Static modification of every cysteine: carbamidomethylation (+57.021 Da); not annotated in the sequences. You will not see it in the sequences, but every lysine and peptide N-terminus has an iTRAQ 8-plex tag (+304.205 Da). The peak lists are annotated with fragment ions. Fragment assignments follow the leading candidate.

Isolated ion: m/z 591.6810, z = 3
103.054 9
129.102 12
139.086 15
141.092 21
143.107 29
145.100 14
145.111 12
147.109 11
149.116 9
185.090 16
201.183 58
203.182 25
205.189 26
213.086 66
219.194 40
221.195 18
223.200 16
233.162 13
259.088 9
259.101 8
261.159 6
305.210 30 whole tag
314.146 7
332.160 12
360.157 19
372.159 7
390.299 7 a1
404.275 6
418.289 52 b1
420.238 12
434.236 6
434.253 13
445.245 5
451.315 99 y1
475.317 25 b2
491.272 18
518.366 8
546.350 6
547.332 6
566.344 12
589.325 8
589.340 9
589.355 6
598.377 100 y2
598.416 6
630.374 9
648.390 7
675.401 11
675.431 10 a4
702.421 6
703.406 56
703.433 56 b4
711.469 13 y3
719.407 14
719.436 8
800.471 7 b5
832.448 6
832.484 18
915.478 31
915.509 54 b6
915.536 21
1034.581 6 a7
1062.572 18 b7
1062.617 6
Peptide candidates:
1. LGDIPDFLFK: 0.99
Molecular formula: C71[13C]14H133N17[15N]2O21; Calculated mass: 1772.0334 Da; Error: -6.9 ppm; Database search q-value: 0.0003; Source protein: Lipase A, lysosomal acid type (LIPA, A0ABI7WC50); Taxon: Felis catus

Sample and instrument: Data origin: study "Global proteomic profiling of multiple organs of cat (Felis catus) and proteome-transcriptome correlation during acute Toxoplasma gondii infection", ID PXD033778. Species sampled: Felis catus. Cleavage enzyme: trypsin. Instrument = TripleTOF 5600.